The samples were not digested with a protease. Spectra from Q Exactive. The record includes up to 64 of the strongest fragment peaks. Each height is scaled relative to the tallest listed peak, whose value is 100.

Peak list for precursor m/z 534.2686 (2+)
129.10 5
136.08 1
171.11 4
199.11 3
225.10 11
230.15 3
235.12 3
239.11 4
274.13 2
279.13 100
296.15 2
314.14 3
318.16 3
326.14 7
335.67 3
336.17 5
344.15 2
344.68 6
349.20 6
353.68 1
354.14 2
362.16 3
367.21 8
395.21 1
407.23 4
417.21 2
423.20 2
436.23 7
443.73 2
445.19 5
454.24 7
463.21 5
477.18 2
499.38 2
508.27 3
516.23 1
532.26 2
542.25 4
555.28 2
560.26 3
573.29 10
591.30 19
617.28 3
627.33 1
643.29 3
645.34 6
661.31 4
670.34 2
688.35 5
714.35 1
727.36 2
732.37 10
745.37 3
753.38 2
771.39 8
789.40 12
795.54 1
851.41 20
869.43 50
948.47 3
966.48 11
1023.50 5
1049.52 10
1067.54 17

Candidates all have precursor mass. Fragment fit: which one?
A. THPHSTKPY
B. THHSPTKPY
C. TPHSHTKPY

Choice C (TPHSHTKPY).

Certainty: secure, 99%
Ions assigned: 279.13 [y(2)]; 407.23 [y(3)]; 508.27 [y(4)]; 645.34 [y(5)]; 732.37 [y(6)]; 869.43 [y(7)]; 966.48 [y(8)]; 199.11 [b(2)]; 336.17 [b(3)]; 423.20 [b(4)]; 560.26 [b(5)]; 661.31 [b(6)]; 789.40 [b(7)]; 395.21 [b(7) 2+]; 443.73 [b(8) 2+]; 627.33 [y(5)-H2O]; 714.35 [y(6)-H2O]; 851.41 [y(7)-H2O]; 948.47 [y(8)-H2O]; 318.16 [b(3)-H2O]; 542.25 [b(5)-H2O]; 643.29 [b(6)-H2O]; 771.39 [b(7)-H2O]; 171.11 [a(2)]; 532.26 [a(5)]; 225.10 [int(HS)]; 230.15 [int(TK)]; 235.12 [int(PH)]; 239.11 [int(HT)]; 344.15 [int(HSH-H2O)]; 349.20 [int(HTK-H2O)]; 362.16 [int(HSH)]; 367.21 [int(HTK)]; 454.24 [int(SHTK)]; 463.21 [int(HSHT)]; 688.35 [int(PHSHTK)]; 136.08 [Imm-Y]